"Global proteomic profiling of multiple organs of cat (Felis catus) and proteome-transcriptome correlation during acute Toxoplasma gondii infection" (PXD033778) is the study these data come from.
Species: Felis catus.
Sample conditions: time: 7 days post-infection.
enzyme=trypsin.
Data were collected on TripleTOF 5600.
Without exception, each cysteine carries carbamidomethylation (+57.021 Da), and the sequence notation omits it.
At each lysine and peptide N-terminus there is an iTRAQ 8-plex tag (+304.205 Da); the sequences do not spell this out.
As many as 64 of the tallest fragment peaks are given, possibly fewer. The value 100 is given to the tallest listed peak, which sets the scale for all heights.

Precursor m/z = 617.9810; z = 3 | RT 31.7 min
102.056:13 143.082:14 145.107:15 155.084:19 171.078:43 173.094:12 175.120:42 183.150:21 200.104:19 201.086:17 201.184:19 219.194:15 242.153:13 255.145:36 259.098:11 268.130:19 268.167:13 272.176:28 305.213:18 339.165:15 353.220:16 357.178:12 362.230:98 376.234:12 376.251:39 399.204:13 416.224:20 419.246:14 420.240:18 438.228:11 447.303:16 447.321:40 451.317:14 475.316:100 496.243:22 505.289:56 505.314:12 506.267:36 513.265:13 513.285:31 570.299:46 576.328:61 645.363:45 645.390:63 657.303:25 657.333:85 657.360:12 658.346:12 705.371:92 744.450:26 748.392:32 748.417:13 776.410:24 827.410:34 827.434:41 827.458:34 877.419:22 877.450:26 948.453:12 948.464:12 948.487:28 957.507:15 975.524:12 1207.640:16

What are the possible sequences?
AEAEAQAEELSFPR (prob. 0.99)

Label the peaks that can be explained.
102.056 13 immonium E
143.082 14 n/a
145.107 15 n/a
155.084 19 n/a
171.078 43 n/a
173.094 12 n/a
175.120 42 y1+
183.150 21 n/a
200.104 19 n/a
201.086 17 n/a
201.184 19 n/a
219.194 15 n/a
242.153 13 n/a
255.145 36 y2-NH3+
259.098 11 n/a
268.130 19 n/a
268.167 13 n/a
272.176 28 y2+
305.213 18 cleaved tag
339.165 15 n/a
353.220 16 n/a
357.178 12 n/a
362.230 98 n/a
376.234 12 n/a
376.251 39 b1+
399.204 13 n/a
416.224 20 n/a
419.246 14 y3+
420.240 18 n/a
438.228 11 n/a
447.303 16 n/a
447.321 40 n/a
451.317 14 n/a
475.316 100 n/a
496.243 22 n/a
505.289 56 b2+
505.314 12 n/a
506.267 36 y4+
513.265 13 n/a
513.285 31 n/a
570.299 46 n/a
576.328 61 b3+
645.363 45 n/a
645.390 63 n/a
657.303 25 n/a
657.333 85 n/a
657.360 12 n/a
658.346 12 n/a
705.371 92 b4+
744.450 26 n/a
748.392 32 y6+
748.417 13 a5+
776.410 24 b5+
827.410 34 n/a
827.434 41 n/a
827.458 34 n/a
877.419 22 n/a
877.450 26 y7+
948.453 12 n/a
948.464 12 n/a
948.487 28 y8+
957.507 15 b7-H2O+
975.524 12 b7+
1207.640 16 n/a